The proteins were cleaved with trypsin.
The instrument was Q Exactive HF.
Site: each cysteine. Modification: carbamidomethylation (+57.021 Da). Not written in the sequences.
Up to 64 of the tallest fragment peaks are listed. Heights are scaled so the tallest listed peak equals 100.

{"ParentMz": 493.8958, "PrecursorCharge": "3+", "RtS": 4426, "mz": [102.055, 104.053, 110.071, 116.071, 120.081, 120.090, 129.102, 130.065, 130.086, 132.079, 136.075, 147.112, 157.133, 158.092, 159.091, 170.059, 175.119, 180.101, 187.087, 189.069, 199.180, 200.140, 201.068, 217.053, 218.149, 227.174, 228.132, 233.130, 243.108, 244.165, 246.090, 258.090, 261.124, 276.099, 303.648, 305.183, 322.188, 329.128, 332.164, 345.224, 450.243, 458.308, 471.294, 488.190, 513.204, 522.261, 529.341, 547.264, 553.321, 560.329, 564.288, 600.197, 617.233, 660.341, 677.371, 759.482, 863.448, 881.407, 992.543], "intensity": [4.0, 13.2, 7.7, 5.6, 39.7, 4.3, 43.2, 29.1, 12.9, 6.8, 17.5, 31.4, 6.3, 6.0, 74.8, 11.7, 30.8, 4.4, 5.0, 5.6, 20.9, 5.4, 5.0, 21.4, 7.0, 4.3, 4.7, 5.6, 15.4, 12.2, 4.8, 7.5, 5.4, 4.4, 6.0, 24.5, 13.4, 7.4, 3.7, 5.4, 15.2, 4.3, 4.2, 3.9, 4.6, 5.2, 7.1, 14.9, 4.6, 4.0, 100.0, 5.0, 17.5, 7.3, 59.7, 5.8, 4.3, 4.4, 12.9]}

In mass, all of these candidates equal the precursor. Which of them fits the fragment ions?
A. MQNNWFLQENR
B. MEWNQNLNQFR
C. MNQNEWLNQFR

MNQNEWLNQFR, labeled C. Matched b and y ions per candidate: 2 for A, 5 for B and 9 for C.

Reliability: 99%
Fragment matches: 102.055 E immonium, 104.053 M immonium, 120.081 F immonium, 158.092 y_1-NH3, 159.091 W immonium, 175.119 y_1, 200.140 internal LN-CO, 228.132 internal LN, 243.108 internal NQ, 246.090 b_2, 322.188 y_2, 450.243 y_3, 488.190 b_4, 547.264 y_4-NH3, 564.288 y_4, 617.233 b_5, 660.341 y_5-NH3, 677.371 y_5, 863.448 y_6